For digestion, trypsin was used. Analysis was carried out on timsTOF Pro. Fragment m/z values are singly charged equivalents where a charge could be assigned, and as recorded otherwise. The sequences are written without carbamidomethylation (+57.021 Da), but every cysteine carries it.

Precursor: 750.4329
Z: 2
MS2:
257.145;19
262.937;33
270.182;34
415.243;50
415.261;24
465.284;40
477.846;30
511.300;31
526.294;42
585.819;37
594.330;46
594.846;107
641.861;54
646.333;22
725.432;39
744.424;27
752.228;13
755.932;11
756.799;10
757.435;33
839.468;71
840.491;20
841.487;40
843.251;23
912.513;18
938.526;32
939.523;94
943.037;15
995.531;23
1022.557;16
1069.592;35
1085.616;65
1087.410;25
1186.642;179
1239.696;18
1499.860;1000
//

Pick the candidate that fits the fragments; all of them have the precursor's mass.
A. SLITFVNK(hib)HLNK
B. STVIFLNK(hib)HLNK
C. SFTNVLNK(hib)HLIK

Option A, SLITFVNK(hib)HLNK. b and y ion matches: 8 for A, 4 for B and 0 for C.

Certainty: 90%
Matched peaks:
y4	511.30
y5	725.43
y6	839.47
y7	938.53
y8	1085.62
y9	1186.64
b4	415.26
b10	1239.70
y10-17^2	641.86
b7-18	757.44
parent	1499.86
int. K(hib)HL	465.28